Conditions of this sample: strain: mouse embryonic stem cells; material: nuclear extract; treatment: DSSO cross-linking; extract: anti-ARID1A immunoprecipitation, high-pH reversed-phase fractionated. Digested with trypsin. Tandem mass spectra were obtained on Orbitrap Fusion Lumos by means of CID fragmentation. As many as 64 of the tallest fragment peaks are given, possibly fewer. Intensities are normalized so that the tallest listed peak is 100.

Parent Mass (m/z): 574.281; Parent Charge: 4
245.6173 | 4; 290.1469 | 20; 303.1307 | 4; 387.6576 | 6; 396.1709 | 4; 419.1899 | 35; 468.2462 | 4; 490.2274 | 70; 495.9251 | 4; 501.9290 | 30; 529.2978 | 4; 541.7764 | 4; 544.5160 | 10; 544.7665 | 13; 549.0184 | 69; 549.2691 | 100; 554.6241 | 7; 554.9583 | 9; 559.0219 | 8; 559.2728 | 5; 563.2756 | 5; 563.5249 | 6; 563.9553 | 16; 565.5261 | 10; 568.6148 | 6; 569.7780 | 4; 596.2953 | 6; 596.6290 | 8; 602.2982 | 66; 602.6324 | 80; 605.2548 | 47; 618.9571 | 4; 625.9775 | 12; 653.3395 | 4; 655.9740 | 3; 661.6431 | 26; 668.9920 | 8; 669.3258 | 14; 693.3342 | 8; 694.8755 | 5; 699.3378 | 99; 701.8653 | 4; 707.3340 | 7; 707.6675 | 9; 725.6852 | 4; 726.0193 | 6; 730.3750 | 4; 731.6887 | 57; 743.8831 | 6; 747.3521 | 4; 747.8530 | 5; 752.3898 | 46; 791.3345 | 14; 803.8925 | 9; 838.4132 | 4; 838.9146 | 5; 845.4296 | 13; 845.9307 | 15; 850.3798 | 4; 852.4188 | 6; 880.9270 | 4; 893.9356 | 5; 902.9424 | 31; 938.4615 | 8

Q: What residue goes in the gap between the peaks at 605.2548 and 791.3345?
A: The observed gap, 186.0797, agrees with the residue mass of tryptophan (W), 186.0793.

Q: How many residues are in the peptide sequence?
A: It has 19 residues.

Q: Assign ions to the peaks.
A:
ion	m/z
y4²⁺	245.6173
y2	290.1469
y5²⁺	303.1307
y6-NH3²⁺	387.6576
y6²⁺	396.1709
y3	419.1899
y4	490.2274
b13³⁺	501.9290
b9-NH3²⁺	529.2978
y18⁴⁺	549.0184
y18⁴⁺+i	549.2691
b14³⁺	563.9553
prec-H2O⁴⁺	569.7780
b15³⁺	602.2982
b15³⁺+i	602.6324
y5	605.2548
y15³⁺	618.9571
b16³⁺	625.9775
y16³⁺	661.6431
b17³⁺	668.9920
b17³⁺+i	669.3258
b12²⁺	694.8755
y17³⁺	699.3378
b18³⁺	707.3340
b18³⁺+i	707.6675
y18³⁺	731.6887
b13-NH3²⁺	743.8831
b13²⁺	752.3898
y6	791.3345
b14²⁺	845.4296
b14²⁺+i	845.9307
b15-H2O²⁺	893.9356
b15²⁺	902.9424
b16²⁺	938.4615

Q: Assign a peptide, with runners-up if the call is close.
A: TPLQRPQRPQEGDWDAEDR - high